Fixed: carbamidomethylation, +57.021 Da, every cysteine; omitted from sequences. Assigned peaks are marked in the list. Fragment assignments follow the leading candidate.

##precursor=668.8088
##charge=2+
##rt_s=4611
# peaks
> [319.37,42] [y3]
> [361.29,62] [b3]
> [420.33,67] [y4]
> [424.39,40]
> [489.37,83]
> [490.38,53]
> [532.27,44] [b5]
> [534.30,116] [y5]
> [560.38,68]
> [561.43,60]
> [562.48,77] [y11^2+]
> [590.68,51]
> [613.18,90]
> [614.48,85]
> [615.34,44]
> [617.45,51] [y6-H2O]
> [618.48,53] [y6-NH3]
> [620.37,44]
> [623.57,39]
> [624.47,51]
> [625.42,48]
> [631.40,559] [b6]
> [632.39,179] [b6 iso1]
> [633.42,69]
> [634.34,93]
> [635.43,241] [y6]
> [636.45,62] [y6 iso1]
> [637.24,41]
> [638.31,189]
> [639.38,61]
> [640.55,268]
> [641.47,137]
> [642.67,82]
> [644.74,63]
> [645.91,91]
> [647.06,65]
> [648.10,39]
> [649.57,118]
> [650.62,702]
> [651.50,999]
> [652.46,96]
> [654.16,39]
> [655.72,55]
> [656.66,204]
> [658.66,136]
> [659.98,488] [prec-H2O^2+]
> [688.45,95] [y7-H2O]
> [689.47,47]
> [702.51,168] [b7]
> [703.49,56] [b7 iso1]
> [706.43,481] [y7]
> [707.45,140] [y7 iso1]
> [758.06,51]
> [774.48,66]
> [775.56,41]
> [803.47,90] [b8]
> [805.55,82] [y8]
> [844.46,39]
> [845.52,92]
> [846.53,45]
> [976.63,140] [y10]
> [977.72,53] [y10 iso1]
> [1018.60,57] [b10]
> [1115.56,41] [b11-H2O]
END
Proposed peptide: [Formyl]-QGFGNVATNTDGK
Reliability: 0.90
Precursor error: -1.8 ppm
Bond coverage: 8 of 12
Precursor neutral mass: 1335.603 Da
Order not fixed by the main ion series: Q1-G2, G4-N5, D11-K13

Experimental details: The specimen is from Homo sapiens. Experimental condition: material: carotid atherosclerotic plaque tissue; clinical group: carotid atherosclerosis; method: SDS-PAGE in-gel tryptic digest, label-free LC-MS/MS; fraction: gel band 14. Peptides were produced with trypsin as the protease. The spectra were recorded with CID fragmentation. Fragment tolerance: 0.5 m/z.